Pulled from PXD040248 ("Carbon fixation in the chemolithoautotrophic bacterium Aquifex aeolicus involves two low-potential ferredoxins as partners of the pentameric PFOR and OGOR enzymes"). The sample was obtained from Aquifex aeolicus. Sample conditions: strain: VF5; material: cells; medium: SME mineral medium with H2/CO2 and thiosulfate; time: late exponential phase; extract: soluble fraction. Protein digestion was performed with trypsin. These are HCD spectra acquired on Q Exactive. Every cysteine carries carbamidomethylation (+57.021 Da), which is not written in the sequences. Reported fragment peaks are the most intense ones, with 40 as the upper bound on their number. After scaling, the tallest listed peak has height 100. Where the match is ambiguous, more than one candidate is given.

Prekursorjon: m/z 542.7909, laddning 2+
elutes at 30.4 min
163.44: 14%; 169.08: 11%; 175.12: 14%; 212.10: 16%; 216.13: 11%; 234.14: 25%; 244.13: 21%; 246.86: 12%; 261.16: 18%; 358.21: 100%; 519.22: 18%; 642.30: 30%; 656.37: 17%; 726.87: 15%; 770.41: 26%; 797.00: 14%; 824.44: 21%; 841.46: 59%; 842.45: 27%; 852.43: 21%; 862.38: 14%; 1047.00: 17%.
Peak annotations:
  358.21 y3
  841.46 y8
  770.41 y7
  244.13 b3
  824.44 b9
  261.16 y2
  656.37 y6
  212.10 internal PN
  216.13 a3
Top hit: SGVANNLAPNK
ID confidence: 99%
Modifications: none | Elemental formula: C45H77N15O16 | Calculated mass: 1083.5673 Da | Error: -0.0 ppm | Explained intensity: 56% | Backbone bonds with an ion: 5 of 10 | Species: Aquifex aeolicus | Stretches of unproven order: S1-V3, N6-A8, N10-K11